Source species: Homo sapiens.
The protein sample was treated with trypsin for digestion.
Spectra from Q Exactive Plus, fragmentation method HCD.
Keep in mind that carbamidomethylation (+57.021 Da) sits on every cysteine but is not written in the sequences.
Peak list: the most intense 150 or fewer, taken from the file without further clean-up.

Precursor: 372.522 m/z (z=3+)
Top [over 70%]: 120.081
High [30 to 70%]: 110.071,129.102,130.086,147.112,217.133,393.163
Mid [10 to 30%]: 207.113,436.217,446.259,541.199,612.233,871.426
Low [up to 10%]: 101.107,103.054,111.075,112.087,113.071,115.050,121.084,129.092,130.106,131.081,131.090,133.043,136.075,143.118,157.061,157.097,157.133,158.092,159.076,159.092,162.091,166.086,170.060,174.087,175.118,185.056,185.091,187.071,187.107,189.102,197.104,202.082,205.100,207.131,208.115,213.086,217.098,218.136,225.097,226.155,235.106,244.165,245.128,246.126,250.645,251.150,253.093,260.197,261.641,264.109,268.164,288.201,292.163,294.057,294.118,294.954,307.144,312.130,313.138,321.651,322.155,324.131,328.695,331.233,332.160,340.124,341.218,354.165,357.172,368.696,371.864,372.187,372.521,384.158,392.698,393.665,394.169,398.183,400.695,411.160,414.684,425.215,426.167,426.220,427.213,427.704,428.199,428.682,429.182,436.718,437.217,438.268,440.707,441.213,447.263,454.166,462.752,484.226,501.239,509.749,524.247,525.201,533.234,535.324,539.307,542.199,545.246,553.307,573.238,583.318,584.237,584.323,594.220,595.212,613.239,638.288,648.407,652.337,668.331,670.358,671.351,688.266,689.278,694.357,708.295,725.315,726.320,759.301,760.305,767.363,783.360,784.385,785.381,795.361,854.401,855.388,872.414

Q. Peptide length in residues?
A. Residue count: 10.

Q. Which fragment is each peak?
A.
147.112	y1
260.197	y2
331.233	y3
446.259	y4
583.318	y5
292.163	y5(2+)
392.698	y7(2+)
871.426	y8
436.217	y8(2+)
509.749	y9(2+)
245.128	b2
332.160	b3
533.234	b5
393.163	b7(2+)
428.682	b8(2+)
129.102	y1-18
130.086	y1-17
652.337	y6-18
767.363	y7-17
854.401	y8-17
427.213	y8-18(2+)
427.704	y8-17(2+)
501.239	y9-17(2+)
384.158	b7-18(2+)
217.133	a2
372.521	precursor(3+)
159.076	int N[Deamidated]A-28
174.087	int SN-28
187.071	int N[Deamidated]A
197.104	int SH-28
202.082	int SN
207.113	int FS-28
217.098	int FS-18
225.097	int SH
235.106	int FS
253.093	int HN[Deamidated]
324.131	int HN[Deamidated]A
340.124	int SHN[Deamidated]
411.160	int SHN[Deamidated]A
454.166	int NSHN[Deamidated]
101.107	imm. K
110.071	imm. H
120.081	imm. F
111.075	imm. H 13C
121.084	imm. F 13C
130.106	y1-18 13C
131.090	y1-17 13C
208.115	int FS-28 13C
218.136	a2 13C
393.665	b7(2+) 13C
394.169	b7(2+) 13C2
429.182	b8(2+) 13C
436.718	y8(2+) 13C
447.263	y4 13C
584.323	y5 13C

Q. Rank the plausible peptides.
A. PFSNSHN[Deamidated]ALK (99%)

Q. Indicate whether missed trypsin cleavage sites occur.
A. No site was missed.

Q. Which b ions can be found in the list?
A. b2, b3, b5, b7 and b8.

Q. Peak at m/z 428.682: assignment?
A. At m/z 428.682 the ion is b8(2+), which denotes the first 8 residues (PFSNSHNA), charge 2+.

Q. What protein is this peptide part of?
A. Creatine kinase B-type (CKB, P12277), residues 2 to 11.